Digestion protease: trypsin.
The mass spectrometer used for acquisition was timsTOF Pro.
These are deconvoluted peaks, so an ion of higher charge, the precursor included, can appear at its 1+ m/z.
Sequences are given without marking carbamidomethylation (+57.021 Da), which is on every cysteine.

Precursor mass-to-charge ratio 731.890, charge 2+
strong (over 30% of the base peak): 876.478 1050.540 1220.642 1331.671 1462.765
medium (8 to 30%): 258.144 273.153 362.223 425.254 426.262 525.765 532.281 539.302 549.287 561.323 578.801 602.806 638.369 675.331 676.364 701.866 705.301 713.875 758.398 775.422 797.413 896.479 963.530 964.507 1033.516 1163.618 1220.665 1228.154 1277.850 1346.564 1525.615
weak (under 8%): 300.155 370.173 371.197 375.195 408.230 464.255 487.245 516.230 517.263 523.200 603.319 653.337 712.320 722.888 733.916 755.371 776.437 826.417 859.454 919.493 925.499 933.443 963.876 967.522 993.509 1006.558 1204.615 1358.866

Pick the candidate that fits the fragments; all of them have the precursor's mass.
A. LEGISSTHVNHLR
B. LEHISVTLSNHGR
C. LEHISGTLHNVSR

Answer A: LEGISSTHVNHLR. Ion matches (b and y): 9 for A, 1 for B and 1 for C.

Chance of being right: 0.99
Peak identities:
258.144,int. GIS
300.155,b3
408.230,y3-NH3
425.254,y3
517.263,y9-NH3++
525.765,y9++
539.302,y4
638.369,y5
722.888,parent-H2O++
758.398,y6-NH3
775.422,y6
859.454,y7-NH3
876.478,y7
1033.516,y9-NH3
1050.540,y9
1163.618,y10
1220.642,y11
1331.671,y12-H2O
1462.765,parent